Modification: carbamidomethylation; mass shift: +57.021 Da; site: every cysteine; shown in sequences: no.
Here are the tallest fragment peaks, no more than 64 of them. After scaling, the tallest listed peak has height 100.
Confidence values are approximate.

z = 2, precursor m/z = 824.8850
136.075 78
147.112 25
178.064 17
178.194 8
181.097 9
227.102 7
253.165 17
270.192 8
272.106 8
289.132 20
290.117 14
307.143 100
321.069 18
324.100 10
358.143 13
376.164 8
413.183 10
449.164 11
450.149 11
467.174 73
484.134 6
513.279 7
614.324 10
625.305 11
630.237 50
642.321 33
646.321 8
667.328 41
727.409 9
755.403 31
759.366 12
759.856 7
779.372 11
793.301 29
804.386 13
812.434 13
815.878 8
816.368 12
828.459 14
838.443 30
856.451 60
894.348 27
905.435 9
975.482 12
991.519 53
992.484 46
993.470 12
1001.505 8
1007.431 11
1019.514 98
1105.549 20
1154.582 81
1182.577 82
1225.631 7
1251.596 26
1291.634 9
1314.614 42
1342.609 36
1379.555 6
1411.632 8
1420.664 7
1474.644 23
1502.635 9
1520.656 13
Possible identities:
- MPEWLSTHPSHGNR 99%
PTMs: none; Bond coverage: 8 of 13; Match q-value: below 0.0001; Protein match: Metalloendopeptidase OMA1, mitochondrial (OMA1, Q96E52); Location: 432-445; Organism: Homo sapiens; Order not fixed by the main ion series: L5-S6, P9-N13
Matched peaks: 667.328 (y(6)); 1342.609 (b(12)-H2O); 1474.644 (b(13)); 1105.549 (y(10)); 358.143 (b(3)); 804.386 (y(7)); 816.368 (prec-NH3++); 759.366 (y(13)++); 1291.634 (y(11)); 905.435 (y(8)); 815.878 (prec-H2O++); 646.321 (y(11)++); 1420.664 (y(12))

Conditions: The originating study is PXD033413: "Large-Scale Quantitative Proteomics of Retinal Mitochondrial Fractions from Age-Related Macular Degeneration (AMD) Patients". Organism(s): Homo sapiens. Sample details: material: retinal pigment epithelium, organelle-enriched fraction; clinical group: early AMD (Minnesota Grading System stage 2). Protease: trypsin. MS used: Orbitrap Fusion Lumos.